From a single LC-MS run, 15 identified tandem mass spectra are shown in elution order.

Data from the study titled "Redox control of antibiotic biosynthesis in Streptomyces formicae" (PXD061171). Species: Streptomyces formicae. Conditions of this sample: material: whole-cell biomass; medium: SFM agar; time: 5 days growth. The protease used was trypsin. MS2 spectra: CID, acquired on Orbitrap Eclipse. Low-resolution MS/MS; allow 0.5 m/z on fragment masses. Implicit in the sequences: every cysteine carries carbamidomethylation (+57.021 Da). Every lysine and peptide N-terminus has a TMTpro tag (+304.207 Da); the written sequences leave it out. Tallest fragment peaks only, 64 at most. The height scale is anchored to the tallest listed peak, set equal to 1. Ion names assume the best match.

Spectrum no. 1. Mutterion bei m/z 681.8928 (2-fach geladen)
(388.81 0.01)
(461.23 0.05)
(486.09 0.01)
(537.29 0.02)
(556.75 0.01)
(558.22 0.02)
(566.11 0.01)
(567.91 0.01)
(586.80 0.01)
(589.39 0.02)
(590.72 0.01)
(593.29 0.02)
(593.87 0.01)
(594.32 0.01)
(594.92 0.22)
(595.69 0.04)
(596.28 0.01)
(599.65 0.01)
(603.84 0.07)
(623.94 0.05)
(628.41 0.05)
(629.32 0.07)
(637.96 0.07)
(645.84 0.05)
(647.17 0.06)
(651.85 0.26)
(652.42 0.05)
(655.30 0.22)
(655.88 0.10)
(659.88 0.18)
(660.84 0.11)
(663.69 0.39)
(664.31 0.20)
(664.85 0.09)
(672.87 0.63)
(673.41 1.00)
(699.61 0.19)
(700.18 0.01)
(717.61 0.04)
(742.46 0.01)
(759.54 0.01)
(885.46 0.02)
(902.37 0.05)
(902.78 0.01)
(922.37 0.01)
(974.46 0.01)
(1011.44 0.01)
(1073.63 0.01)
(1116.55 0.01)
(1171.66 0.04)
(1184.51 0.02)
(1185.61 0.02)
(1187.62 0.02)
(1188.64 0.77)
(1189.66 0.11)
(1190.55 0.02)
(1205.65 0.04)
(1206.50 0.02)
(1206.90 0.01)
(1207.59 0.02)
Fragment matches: 902.37 is y8, 461.23 is b1 +R, 589.39 is b2 +Q, 1188.64 is b8, 594.92 is b8(2+), 1171.66 is b8-NH3, 672.87 is precursor-H2O(2+), 1189.66 is b8 M+1
Matches:
1. RQAVTNVDR | almost certain
Neutral mass: 1361.771 Da

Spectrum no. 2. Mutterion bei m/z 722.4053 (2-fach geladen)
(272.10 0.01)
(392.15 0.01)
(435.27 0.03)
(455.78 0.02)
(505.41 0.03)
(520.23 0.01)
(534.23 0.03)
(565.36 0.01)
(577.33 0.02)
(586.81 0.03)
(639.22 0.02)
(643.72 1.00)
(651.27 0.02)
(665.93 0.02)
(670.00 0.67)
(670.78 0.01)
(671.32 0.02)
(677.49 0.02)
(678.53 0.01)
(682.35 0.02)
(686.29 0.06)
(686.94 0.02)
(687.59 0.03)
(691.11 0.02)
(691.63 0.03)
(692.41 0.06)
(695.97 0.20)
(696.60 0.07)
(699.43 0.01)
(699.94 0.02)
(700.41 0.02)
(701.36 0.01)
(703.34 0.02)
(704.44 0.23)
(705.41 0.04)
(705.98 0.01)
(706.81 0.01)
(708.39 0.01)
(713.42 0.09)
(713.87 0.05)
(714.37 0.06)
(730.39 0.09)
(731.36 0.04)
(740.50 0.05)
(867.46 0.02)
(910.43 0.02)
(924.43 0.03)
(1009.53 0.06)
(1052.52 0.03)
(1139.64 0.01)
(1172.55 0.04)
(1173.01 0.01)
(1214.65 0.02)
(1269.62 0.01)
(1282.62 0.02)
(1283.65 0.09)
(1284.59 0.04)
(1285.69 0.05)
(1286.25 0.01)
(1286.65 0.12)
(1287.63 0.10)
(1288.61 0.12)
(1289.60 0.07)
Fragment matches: 272.10 is y2 +PR, 435.27 is y3 +Y, 534.23 is y4 +V, 730.39 is y6 +PV, 867.46 is y7 +H, 924.43 is y8 +G, 1052.52 is y9 +Q, 577.33 is b3 +SQG, 714.37 is b4 +H, 910.43 is b6 +PV, 1009.53 is b7 +V, 1172.55 is b8 +Y, 586.81 is b8(2+), 1269.62 is b9 +P, 686.29 is a4, 713.42 is precursor-H2O(2+), 731.36 is y6 M+1
Matches:
1. SQGHPVVYPR | highly likely
Neutral mass: 1442.796 Da

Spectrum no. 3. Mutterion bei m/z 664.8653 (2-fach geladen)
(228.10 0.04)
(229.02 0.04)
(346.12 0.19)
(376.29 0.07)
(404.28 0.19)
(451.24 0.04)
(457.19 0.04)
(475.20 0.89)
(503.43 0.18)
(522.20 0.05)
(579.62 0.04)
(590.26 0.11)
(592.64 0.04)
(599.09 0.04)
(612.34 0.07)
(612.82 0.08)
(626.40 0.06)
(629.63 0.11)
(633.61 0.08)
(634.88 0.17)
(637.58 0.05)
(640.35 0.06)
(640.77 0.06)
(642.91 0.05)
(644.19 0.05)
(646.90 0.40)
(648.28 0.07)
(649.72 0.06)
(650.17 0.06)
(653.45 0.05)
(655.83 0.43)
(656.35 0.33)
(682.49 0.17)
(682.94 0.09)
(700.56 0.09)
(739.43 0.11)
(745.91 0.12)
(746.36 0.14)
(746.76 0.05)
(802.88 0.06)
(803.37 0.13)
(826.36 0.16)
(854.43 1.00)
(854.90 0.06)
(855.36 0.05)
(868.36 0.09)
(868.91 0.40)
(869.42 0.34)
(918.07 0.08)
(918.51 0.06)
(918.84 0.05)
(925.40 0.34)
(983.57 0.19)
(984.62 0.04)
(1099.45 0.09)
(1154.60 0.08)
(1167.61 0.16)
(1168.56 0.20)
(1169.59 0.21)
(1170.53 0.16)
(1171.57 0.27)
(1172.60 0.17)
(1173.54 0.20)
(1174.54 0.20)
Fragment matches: 346.12 is y3 +GNR, 475.20 is y4 +E, 590.26 is y5 +D, 826.36 is y7 +HV, 925.40 is y8 +V, 404.28 is b1 +V, 503.43 is b2 +V, 640.35 is b3 +H, 739.43 is b4 +V, 854.43 is b5 +D, 983.57 is b6 +E, 1154.60 is b8 +GN, 457.19 is y4-H2O, 376.29 is a1, 612.34 is a3, 655.83 is precursor-H2O(2+), 984.62 is b6 M+1
Matches:
1. VVHVDEGNR | almost certain
Neutral mass: 1327.716 Da

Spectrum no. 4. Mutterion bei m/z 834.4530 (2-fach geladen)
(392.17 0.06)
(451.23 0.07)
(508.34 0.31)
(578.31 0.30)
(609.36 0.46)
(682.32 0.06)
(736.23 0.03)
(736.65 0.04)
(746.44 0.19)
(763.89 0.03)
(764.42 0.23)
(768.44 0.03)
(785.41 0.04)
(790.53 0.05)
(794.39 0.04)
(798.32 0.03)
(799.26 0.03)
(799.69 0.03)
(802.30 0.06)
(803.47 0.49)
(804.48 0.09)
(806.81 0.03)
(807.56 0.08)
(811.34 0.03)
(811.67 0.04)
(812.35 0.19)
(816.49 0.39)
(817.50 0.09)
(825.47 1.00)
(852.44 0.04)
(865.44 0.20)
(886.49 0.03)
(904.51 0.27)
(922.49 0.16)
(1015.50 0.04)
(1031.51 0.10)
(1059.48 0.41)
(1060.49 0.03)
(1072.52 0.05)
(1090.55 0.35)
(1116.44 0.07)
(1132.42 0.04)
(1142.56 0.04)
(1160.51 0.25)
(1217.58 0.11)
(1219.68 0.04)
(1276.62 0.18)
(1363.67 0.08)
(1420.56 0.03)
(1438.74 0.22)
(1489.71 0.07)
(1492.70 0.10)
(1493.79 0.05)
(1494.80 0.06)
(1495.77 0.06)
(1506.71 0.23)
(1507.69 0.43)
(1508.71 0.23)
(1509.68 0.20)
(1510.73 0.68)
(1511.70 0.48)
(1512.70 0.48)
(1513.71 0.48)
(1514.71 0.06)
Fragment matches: 451.23 is y1 +K, 508.34 is y2 +G, 609.36 is y3 +T, 746.44 is y4 +H, 803.47 is y5 +G, 904.51 is y6 +T, 1090.55 is y7 +W, 1219.68 is y8 +E, 1276.62 is y9 +G, 392.17 is b1 +S, 578.31 is b3 +GE, 764.42 is b4 +W, 865.44 is b5 +T, 922.49 is b6 +G, 1059.48 is b7 +H, 1160.51 is b8 +T, 1217.58 is b9 +G, 785.41 is y5-H2O, 886.49 is y6-H2O, 1072.52 is y7-H2O, 1142.56 is b8-H2O, 1031.51 is a7, 825.47 is precursor-H2O(2+), 804.48 is y5 M+1, 1060.49 is b7 M+1
Matches:
1. SGEWTGHTGK | almost certain
Neutral mass: 1666.891 Da

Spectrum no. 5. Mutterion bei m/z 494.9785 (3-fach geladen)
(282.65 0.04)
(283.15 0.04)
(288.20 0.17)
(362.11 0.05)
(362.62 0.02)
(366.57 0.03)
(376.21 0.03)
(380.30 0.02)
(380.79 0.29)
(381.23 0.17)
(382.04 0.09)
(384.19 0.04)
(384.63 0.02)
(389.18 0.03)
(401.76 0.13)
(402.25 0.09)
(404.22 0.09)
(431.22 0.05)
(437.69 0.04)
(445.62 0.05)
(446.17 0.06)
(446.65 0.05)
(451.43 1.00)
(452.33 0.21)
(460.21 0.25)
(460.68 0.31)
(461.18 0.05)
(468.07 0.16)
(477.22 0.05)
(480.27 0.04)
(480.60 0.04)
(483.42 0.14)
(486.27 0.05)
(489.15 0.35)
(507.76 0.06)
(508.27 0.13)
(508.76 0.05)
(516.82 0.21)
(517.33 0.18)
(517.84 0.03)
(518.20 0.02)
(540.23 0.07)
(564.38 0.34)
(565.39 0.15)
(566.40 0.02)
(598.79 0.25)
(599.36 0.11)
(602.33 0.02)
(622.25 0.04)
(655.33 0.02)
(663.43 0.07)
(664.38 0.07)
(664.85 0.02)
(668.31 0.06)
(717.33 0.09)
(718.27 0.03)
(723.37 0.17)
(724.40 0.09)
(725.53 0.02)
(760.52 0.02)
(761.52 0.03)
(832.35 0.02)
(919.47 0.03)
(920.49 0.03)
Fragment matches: 451.43 is y1 +K, 564.38 is y2 +I, 663.43 is y3 +V, 760.52 is y4 +P, 380.79 is y4(2+), 431.22 is y5(2+) +T, 622.25 is b3 +GLM[Oxidation], 723.37 is b4 +T, 919.47 is b6 +PV, 460.68 is b6(2+), 516.82 is b7(2+) +I, 401.76 is b5-H2O(2+), 489.15 is precursor-H2O(3+), 452.33 is y1 M+1, 565.39 is y2 M+1, 724.40 is b4 M+1
Matches:
1. GLM[Oxidation]TPVIK | almost certain
Neutral mass: 1481.914 Da

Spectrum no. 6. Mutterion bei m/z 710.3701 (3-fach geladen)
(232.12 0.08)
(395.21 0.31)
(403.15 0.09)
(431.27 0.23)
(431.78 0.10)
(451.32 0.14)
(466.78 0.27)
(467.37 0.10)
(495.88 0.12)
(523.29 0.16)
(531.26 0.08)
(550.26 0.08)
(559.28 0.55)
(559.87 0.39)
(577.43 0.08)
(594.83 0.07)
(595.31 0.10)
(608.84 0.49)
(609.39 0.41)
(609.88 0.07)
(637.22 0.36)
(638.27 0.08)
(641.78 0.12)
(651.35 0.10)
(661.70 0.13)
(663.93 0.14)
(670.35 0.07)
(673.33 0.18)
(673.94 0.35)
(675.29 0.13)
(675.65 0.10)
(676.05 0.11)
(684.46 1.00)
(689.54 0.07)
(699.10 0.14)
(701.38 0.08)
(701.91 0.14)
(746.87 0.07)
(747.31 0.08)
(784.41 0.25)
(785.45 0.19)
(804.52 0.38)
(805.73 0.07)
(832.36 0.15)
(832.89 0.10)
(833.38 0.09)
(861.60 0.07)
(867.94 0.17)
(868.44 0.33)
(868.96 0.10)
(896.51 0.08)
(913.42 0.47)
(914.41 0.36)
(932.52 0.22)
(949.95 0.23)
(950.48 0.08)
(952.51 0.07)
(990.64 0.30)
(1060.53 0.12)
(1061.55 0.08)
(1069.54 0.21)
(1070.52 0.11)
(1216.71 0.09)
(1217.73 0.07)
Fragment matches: 232.12 is y2 +GR, 395.21 is y3 +Y, 523.29 is y5 +GA, 637.22 is y6 +N, 784.41 is y7 +F, 913.42 is y8 +E, 1069.54 is y10 +GV, 804.52 is b5, 861.60 is b6 +G, 431.27 is b6(2+), 932.52 is b7 +A, 466.78 is b7(2+), 1060.53 is b8 +Q, 559.28 is b9(2+) +G, 1216.71 is b10 +V, 608.84 is b10(2+), 673.33 is b11(2+) +E, 747.31 is b12(2+) +F, 832.36 is b14(2+) +NG, 868.44 is b15(2+) +A, 949.95 is b16(2+) +Y, 896.51 is y8-NH3, 550.26 is b9-H2O(2+), 638.27 is y6 M+1, 1061.55 is b8 M+1, 1070.52 is y10 M+1, 1217.73 is b10 M+1
Matches:
1. LADTVGAQGVEFNGAYGR | almost certain
Neutral mass: 2128.088 Da

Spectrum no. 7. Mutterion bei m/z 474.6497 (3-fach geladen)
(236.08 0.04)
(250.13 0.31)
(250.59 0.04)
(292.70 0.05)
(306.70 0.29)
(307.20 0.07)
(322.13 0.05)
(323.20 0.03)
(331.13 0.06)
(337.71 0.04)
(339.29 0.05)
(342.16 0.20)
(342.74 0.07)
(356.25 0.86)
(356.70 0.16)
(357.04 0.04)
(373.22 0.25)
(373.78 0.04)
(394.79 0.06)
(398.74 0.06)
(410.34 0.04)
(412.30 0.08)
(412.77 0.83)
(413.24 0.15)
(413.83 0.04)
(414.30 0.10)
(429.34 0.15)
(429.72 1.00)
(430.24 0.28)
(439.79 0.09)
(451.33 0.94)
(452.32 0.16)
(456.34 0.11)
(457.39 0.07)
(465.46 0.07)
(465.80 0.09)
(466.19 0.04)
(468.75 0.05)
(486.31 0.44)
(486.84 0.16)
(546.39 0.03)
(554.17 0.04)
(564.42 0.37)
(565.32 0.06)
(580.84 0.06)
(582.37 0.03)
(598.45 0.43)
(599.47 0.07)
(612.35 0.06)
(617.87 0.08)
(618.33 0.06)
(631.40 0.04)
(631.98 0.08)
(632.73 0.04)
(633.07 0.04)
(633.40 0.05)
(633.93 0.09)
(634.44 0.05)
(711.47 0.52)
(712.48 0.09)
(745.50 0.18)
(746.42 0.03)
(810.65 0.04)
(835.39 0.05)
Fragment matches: 451.33 is y1 +K, 564.42 is y2 +L, 745.50 is b5, 373.22 is b5(2+), 429.72 is b6(2+) +L, 486.31 is b7(2+) +L, 452.32 is y1 M+1, 565.32 is y2 M+1, 746.42 is b5 M+1
Matches:
1. LAQAGLLK | highly likely
Neutral mass: 1420.927 Da

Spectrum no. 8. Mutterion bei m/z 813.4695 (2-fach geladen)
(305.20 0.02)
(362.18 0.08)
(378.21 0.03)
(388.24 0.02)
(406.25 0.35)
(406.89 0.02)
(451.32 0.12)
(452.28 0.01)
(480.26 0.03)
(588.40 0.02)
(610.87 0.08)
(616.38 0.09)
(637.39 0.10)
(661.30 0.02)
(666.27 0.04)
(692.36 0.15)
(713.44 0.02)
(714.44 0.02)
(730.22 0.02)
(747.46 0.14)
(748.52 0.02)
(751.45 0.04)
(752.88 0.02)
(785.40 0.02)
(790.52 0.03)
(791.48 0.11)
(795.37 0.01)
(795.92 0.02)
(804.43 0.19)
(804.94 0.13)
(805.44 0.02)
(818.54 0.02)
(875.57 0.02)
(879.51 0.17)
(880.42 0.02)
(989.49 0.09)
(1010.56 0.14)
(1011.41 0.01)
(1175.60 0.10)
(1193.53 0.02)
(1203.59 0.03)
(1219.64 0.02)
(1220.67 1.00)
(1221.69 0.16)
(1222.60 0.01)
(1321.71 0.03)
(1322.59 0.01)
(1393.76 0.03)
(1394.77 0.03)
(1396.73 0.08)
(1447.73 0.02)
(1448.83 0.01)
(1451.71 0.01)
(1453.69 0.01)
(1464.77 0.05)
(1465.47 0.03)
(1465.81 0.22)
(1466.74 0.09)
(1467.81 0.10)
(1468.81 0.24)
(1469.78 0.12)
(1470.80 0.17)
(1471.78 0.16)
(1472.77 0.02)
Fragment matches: 451.32 is y1 +K, 637.39 is y2 +W, 751.45 is y3 +N, 879.51 is y5 +AG, 1010.56 is y6 +M, 1220.67 is y8 +PL, 610.87 is y8(2+), 406.25 is b1 +T, 616.38 is b3 +PL, 747.46 is b4 +M, 818.54 is b5 +A, 875.57 is b6 +G, 989.49 is b7 +N, 1175.60 is b8 +W, 791.48 is y4-NH3, 1203.59 is y8-NH3, 378.21 is a1, 588.40 is a3, 804.43 is precursor-H2O(2+), 452.28 is y1 M+1, 748.52 is b4 M+1, 880.42 is y5 M+1, 1011.41 is y6 M+1, 1221.69 is y8 M+1
Matches:
1. TPLMAGNWK | almost certain
Neutral mass: 1624.924 Da

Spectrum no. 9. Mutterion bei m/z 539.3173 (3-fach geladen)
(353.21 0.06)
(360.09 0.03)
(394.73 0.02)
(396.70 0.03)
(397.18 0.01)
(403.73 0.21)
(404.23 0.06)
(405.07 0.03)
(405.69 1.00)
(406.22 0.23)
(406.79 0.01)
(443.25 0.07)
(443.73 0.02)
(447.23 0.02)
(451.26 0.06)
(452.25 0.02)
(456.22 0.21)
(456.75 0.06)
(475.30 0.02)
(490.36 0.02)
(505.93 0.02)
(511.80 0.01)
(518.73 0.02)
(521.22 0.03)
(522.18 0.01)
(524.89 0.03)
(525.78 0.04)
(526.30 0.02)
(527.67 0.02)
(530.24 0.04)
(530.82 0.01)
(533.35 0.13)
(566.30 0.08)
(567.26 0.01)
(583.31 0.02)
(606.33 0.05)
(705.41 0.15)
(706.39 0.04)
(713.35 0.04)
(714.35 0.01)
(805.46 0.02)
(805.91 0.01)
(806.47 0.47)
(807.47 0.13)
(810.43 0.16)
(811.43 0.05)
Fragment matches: 451.26 is y1 +K, 566.30 is y2 +D, 713.35 is y3 +F, 810.43 is y4 +P, 405.69 is y4(2+), 456.22 is y5(2+) +T, 505.93 is y6(2+) +V, 606.33 is b3 +MAV, 705.41 is b4 +V, 353.21 is b4(2+), 806.47 is b5 +T, 403.73 is b5(2+), 525.78 is b7(2+) +PF, 583.31 is b8(2+) +D, 394.73 is b5-H2O(2+), 443.25 is b6-H2O(2+), 533.35 is precursor-H2O(3+), 567.26 is y2 M+1, 706.39 is b4 M+1, 714.35 is y3 M+1, 807.47 is b5 M+1, 811.43 is y4 M+1
Matches:
1. MAVVTPFDK | almost certain
Neutral mass: 1614.930 Da

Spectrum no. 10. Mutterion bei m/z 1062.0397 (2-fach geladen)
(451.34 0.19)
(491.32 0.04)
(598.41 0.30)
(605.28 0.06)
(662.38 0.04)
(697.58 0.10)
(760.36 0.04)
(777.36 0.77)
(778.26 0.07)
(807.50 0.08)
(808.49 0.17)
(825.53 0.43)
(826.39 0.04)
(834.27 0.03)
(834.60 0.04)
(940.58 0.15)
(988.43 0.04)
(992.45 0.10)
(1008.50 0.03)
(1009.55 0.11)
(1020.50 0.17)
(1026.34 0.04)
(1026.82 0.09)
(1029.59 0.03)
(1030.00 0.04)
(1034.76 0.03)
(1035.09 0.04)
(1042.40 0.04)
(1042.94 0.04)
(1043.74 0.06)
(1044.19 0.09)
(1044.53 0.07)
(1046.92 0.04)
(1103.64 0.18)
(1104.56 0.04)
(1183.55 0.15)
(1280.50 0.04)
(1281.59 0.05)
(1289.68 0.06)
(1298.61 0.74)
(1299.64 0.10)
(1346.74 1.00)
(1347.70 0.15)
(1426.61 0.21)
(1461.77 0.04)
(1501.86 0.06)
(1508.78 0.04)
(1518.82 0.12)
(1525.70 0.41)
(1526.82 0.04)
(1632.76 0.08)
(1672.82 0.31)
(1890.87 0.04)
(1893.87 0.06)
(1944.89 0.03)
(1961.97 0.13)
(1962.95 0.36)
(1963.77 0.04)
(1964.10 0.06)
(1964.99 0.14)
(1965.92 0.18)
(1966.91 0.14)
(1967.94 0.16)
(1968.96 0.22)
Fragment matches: 451.34 is y1 +K, 598.41 is y2 +F, 697.58 is y3 +V, 825.53 is y4 +Q, 940.58 is y5 +D, 1103.64 is y6 +Y, 1289.68 is y7 +W, 1346.74 is y8 +G, 1461.77 is y9 +D, 1518.82 is y10 +G, 1632.76 is y11 +N, 491.32 is b2 +GE, 605.28 is b3 +N, 662.38 is b4 +G, 777.36 is b5 +D, 834.60 is b6 +G, 1020.50 is b7 +W, 1183.55 is b8 +Y, 1298.61 is b9 +D, 1426.61 is b10 +Q, 1525.70 is b11 +V, 1672.82 is b12 +F, 807.50 is y4-H2O, 808.49 is y4-NH3, 1501.86 is y10-NH3, 760.36 is b5-NH3, 1280.50 is b9-H2O, 1281.59 is b9-NH3, 1508.78 is b11-NH3, 992.45 is a7, 778.26 is b5 M+1, 826.39 is y4 M+1, 1104.56 is y6 M+1, 1299.64 is b9 M+1, 1347.70 is y8 M+1, 1526.82 is b11 M+1
Matches:
1. GENGDGWYDQVFK | almost certain
Neutral mass: 2122.065 Da

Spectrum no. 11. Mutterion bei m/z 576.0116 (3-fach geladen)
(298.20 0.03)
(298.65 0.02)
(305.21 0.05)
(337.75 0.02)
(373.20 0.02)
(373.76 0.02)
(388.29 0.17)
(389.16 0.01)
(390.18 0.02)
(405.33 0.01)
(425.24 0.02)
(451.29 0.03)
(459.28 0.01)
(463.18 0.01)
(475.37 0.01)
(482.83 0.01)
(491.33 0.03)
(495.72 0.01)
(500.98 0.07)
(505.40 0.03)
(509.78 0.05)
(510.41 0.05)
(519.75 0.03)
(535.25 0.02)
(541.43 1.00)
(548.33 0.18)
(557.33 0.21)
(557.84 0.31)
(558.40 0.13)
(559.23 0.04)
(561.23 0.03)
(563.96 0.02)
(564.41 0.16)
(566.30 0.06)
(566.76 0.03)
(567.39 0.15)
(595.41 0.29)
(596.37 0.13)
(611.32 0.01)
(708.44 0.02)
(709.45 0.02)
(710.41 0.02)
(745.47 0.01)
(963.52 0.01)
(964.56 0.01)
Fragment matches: 595.41 is y5, 298.20 is y5(2+), 491.33 is y9(2+), 561.23 is b2 +QQ, 509.78 is b7(2+), 566.30 is b8(2+) +L, 500.98 is b7-H2O(2+), 557.33 is b8-H2O(2+), 596.37 is y5 M+1
Matches:
1. QQLADGTLPPLLR | highly likely
Neutral mass: 1725.013 Da

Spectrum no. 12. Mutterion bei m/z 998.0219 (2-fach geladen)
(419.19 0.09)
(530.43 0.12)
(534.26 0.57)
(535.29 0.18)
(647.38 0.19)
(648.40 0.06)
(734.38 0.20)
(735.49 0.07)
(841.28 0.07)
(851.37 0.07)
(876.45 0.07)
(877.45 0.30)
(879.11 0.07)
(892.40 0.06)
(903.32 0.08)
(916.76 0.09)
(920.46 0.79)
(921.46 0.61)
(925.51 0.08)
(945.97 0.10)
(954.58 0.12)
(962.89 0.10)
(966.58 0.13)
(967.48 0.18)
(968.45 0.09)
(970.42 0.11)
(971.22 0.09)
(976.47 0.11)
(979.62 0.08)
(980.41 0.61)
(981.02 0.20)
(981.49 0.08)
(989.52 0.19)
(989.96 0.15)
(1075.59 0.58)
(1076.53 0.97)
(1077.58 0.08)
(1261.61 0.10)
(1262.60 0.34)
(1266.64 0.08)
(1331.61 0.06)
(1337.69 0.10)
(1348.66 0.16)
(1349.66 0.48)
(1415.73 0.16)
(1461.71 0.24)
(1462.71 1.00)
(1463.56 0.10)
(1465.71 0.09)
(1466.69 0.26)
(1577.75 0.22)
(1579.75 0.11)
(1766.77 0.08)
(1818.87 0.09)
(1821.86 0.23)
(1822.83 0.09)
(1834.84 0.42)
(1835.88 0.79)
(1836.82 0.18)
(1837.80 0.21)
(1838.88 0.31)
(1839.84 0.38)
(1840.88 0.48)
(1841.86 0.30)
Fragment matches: 530.43 is y4, 877.45 is y7 +FAE, 1075.59 is y9 +PT, 1261.61 is y11 +GE, 1348.66 is y12 +S, 1461.71 is y13 +L, 419.19 is b1 +N, 534.26 is b2 +D, 647.38 is b3 +L, 734.38 is b4 +S, 920.46 is b6 +GE, 1465.71 is b11, 1331.61 is y12-NH3, 903.32 is b6-NH3, 892.40 is a6, 989.96 is precursor-NH3(2+), 535.29 is b2 M+1, 648.40 is b3 M+1, 735.49 is b4 M+1
Matches:
1. NDLSGEPTFAELLER | almost certain
Neutral mass: 1994.029 Da

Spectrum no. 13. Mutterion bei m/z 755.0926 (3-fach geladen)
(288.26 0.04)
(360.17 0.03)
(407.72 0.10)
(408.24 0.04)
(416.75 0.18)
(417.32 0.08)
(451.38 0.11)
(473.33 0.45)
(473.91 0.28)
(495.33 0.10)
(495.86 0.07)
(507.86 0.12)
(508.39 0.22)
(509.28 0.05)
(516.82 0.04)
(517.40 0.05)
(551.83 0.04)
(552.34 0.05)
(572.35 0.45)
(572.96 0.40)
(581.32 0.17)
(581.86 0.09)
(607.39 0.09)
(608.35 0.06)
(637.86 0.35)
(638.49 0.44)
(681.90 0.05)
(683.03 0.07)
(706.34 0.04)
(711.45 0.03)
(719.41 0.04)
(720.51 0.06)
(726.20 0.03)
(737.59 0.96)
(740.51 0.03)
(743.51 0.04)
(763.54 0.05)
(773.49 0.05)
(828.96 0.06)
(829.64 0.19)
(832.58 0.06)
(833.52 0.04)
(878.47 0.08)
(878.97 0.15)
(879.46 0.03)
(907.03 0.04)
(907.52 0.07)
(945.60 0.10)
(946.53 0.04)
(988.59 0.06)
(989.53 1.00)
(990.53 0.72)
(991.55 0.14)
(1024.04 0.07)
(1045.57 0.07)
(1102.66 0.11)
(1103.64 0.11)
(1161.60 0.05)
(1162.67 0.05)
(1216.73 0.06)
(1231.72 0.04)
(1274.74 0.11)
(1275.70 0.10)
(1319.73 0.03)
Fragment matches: 288.26 is y2 +LR, 451.38 is y3 +Y, 508.39 is y4 +G, 607.39 is y5 +V, 706.34 is y6 +V, 763.54 is y7 +G, 989.53 is y9 +PE, 495.33 is y9(2+), 1102.66 is y10 +L, 551.83 is y10(2+), 1231.72 is y11 +E, 719.41 is b5, 832.58 is b6 +L, 416.75 is b6(2+), 945.60 is b7 +L, 1161.60 is b9 +SE, 581.32 is b9(2+), 1274.74 is b10 +L, 637.86 is b10(2+), 828.96 is b14(2+), 907.03 is b16(2+) +VG, 988.59 is b17(2+) +Y, 572.35 is b9-H2O(2+), 473.33 is b7(2+) or b3-NH3, 878.47 is b15(2+) or y16-H2O(2+), 509.28 is y4 M+1, 833.52 is b6 M+1, 946.53 is b7 M+1, 990.53 is y9 M+1, 1162.67 is b9 M+1, 1275.70 is b10 M+1
Matches:
1. GGAQTLLSELPEGVVGYLR | almost certain
Neutral mass: 2262.256 Da

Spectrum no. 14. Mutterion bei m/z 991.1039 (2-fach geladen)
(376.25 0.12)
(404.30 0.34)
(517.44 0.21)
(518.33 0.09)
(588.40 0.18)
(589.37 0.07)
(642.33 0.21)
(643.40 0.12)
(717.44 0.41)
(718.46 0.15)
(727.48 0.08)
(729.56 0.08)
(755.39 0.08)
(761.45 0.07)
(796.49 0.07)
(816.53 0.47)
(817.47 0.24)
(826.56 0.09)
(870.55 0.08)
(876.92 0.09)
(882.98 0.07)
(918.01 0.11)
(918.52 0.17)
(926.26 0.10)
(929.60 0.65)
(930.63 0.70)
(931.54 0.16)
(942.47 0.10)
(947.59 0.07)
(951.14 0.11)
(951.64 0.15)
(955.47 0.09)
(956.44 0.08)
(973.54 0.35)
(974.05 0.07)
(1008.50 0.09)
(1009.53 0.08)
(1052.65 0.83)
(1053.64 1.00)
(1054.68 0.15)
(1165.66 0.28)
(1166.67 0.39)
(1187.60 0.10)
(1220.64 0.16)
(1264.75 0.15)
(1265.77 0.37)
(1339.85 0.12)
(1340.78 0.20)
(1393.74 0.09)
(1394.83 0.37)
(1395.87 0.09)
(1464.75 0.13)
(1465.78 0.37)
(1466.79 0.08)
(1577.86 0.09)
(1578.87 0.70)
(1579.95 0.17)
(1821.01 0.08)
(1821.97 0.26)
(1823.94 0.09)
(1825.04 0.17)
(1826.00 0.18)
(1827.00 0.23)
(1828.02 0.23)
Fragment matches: 642.33 is y6, 755.39 is y7 +L, 955.47 is y9 +SL, 1052.65 is y10 +P, 1165.66 is y11 +L, 1264.75 is y12 +V, 1393.74 is y13 +E, 1464.75 is y14 +A, 1577.86 is y15 +L, 404.30 is b1 +V, 517.44 is b2 +L, 588.40 is b3 +A, 717.44 is b4 +E, 816.53 is b5 +V, 929.60 is b6 +L, 1339.85 is b10, 1008.50 is b7-H2O, 376.25 is a1, 518.33 is b2 M+1, 589.37 is b3 M+1, 643.40 is y6 M+1, 718.46 is b4 M+1, 817.47 is b5 M+1
Matches:
1. VLAEVLPSLLPAGLER | almost certain
Neutral mass: 1980.193 Da

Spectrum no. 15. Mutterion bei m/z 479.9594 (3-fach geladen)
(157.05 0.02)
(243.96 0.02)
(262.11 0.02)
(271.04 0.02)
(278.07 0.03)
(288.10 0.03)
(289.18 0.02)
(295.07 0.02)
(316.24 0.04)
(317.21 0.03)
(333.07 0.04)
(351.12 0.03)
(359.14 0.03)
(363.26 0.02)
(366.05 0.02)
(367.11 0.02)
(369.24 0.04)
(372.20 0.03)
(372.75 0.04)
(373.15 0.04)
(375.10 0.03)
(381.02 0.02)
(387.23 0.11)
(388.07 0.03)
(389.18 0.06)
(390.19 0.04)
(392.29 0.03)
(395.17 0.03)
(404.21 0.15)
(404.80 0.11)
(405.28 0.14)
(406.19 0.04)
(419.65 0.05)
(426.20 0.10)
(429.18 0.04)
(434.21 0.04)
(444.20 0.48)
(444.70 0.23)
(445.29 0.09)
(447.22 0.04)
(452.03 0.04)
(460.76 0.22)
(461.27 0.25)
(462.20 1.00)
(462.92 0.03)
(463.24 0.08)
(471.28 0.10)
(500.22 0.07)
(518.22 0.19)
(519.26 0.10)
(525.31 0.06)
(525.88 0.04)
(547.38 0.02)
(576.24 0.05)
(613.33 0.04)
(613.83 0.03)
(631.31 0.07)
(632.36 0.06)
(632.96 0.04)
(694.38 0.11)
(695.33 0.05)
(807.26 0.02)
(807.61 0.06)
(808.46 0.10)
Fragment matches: 288.10 is y2 +IR, 389.18 is y3 +T, 518.22 is y4 +E, 631.31 is y5 +L, 316.24 is y5(2+), 372.75 is y6(2+) +L, 694.38 is b3 +FLE, 404.21 is b4(2+) +L, 461.27 is b5(2+) +L, 525.31 is b6(2+) +E, 157.05 is y1-H2O, 695.33 is b3 M+1
Matches:
1. FLELLETIR | highly likely
Neutral mass: 1436.856 Da